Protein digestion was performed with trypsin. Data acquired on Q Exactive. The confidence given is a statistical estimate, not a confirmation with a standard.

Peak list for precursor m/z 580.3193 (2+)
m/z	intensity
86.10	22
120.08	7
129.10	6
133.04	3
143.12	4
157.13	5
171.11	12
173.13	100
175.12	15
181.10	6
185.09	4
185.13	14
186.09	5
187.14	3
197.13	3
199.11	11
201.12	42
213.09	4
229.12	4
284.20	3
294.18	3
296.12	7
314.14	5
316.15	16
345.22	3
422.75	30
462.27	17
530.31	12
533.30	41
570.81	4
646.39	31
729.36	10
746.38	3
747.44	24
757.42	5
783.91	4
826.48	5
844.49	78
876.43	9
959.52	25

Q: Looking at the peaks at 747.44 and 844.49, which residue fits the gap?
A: With a residue mass of 97.05, proline (P) matches the gap of 97.05.

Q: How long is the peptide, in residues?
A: A total of 11 residues.

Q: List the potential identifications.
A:
- SLDPTLASTVR (confident)

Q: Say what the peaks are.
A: 86.10 imm(L/I), 157.13 internal-LA-28, 171.11 internal-PT-28, 173.13 a2, 175.12 y1, 181.10 internal-PT-18, 185.09 internal-DP-28, 185.13 internal-LA, 199.11 internal-PT, 201.12 b2, 213.09 internal-DP, 229.12 internal-LD, 296.12 internal-DPT-18, 314.14 internal-DPT, 316.15 b3, 422.75 y8^2, 462.27 y4, 533.30 y5, 646.39 y6, 747.44 y7, 826.48 y8-18, 844.49 y8, 959.52 y9